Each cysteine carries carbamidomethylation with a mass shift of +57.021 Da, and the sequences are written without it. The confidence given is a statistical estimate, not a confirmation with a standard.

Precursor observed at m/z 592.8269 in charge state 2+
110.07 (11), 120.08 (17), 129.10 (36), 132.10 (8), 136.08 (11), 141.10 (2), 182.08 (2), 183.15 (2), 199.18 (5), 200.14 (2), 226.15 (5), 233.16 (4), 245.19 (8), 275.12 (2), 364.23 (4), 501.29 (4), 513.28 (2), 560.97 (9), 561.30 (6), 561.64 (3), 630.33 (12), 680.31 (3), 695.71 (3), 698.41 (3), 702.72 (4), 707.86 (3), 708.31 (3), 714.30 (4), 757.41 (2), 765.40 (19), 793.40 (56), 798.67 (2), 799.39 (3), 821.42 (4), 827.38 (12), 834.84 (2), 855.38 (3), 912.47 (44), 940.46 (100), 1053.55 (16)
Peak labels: 940.46 (b7), 793.40 (b6), 912.47 (a7), 765.40 (a6), 120.08 (immonium F), 1053.55 (b8), 630.33 (b5), 136.08 (immonium Y), 110.07 (immonium H), 245.19 (y2), 132.10 (y1), 199.18 (a2), 364.23 (b3), 821.42 (y6), 501.29 (b4), 275.12 (internal-HH)
Likeliest peptide: ILHHEYFLL
Assignment confidence: firm, 99%
Precursor error: +0.2 ppm; Share of listed intensity explained: 72%; Bonds covered: 6 of 8; Observed mass: 1183.639 Da; Order not shown by the fragments: I1-H3

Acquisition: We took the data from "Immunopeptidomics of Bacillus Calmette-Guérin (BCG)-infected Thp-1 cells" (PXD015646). PMA-differentiated THP-1 cells infected with BCG-GFP; lysis, immunoprecipitation with W6/32 (HLA class I), acid elution, RP-HPLC cleanup into two pooled fractions (odd/even); nanoLC-MS/MS on Orbitrap Fusion Lumos, HCD, searched with no enzyme specificity. Recorded for this sample: organism: Homo sapiens infected with Mycobacterium bovis BCG; strain: THP-1; material: macrophage-like cells (PMA-differentiated); treatment: infection with BCG-GFP; extract: HLA class I-bound peptides (W6/32 immunoprecipitation); fraction: pooled even HPLC fractions. The peptides were measured without protease digestion. The instrument in this experiment was Orbitrap Fusion Lumos.